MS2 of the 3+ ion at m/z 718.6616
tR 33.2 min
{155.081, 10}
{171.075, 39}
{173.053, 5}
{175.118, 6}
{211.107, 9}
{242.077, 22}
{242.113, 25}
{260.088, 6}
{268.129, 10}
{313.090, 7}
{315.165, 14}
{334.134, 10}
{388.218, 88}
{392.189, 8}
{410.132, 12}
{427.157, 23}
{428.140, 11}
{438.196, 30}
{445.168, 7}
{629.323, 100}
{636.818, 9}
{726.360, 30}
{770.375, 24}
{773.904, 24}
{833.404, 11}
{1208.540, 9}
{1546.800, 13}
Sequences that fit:
1) GSDGQP(ox)GPP(ox)GPP(ox)GTAGFPGSP(ox)GAK [outside chance]
Fragment ions:
ion	m/z
y4	388.218
y7	629.323
y7++	315.165
y9	833.404
y14++	636.818
y17++	770.375
b3	260.088
b5	445.168
b3-H2O	242.077
b5-H2O	427.157
b5-NH3	428.140
internal GP	155.081
internal P(ox)G	171.075
internal DG	173.053
internal PP(ox)	211.107
internal QP(ox)	242.113
internal P(ox)GP	268.129
internal P(ox)GPP(ox)G	438.196

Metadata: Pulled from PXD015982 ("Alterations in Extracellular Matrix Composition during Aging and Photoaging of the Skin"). The sample was obtained from Homo sapiens. Experimental condition: material: skin, forearm (sun-exposed); extract: insoluble ECM fraction (CNBr digest). Enzyme used for proteolysis: trypsin. Analysis was carried out on LTQ Orbitrap Velos.